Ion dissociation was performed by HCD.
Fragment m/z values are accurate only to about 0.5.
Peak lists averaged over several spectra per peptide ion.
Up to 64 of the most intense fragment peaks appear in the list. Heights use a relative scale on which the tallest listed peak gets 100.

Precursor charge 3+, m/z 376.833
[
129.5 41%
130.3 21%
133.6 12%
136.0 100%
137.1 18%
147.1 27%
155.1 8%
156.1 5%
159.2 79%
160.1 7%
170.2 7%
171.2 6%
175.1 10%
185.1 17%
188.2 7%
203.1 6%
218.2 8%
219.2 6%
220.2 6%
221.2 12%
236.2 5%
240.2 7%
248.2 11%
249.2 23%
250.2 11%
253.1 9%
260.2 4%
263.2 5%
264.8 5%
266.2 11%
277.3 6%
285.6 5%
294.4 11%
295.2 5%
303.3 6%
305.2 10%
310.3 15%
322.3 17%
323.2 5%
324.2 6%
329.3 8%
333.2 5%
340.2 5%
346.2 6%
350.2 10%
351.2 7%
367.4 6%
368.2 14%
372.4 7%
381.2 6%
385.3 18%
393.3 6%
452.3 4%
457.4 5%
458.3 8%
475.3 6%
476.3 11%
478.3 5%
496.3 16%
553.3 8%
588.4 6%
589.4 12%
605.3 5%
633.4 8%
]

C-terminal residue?
Lysine, symbol K.

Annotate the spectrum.
imm. Y at 136.0; y1 at 147.1; imm. W at 159.2; a2 at 203.1; y2 at 310.3; a3 at 340.2; b3-H2O at 350.2; b3 at 368.2; y5^2 at 381.2; y3 at 496.3; y4 or b5 at 633.4

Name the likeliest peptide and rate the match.
DDHQHWYK
Match confidence: 0.95
Other possibilities: none

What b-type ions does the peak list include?
b3.

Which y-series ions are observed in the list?
y1, y2, y3 and y5.

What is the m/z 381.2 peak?
Identity of m/z 381.2: y5^2 - the last 5 residues (QHWYK), charge 2+.

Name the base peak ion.
m/z 136.0 is due to imm. Y, that is, the immonium ion of tyrosine.